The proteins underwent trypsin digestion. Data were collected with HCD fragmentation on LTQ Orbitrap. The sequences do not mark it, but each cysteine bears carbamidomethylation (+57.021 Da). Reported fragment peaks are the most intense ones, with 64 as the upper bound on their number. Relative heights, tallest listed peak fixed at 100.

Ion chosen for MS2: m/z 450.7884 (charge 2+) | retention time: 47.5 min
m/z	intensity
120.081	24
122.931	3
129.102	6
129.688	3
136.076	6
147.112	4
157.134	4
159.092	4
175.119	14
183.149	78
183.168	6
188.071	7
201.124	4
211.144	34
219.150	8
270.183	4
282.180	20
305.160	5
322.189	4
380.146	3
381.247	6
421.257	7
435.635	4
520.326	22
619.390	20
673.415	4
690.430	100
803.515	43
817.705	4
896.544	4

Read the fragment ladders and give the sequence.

At charge 2+, a precursor m/z of 450.7884 gives a neutral mass of 899.562 Da.

From a start of water plus a proton (19.018), the y ions read from the C-terminal end:
y1 175.119: +156.101 = R
y2 322.189: +147.070 = F
y3 421.257: +99.068 = V
y4 520.326: +99.069 = V
y5 619.390: +99.064 = V
y6 690.430: +71.040 = A
y7 803.515: +113.085 = L/I
From the last y ion to the intact peptide (MH+): 97.05 = P

b ladder (N-terminus first), start = proton (1.007):
b2 211.144: +210.137 = a gap, perhaps L/I + P
b3 282.180: +71.036 = A
b4 381.247: +99.067 = V

Match: PLAVVVFR, calculated mass 899.559 Da. Note that the steps do not separate L from I.

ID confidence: confident
Ion assignments:
120.081,imm F
175.119,y1
183.149,a2
211.144,b2
270.183,int(AVV)
282.180,b3
305.160,y2-NH3
322.189,y2
381.247,b4
421.257,y3
520.326,y4
619.390,y5
673.415,y6-NH3
690.430,y6
803.515,y7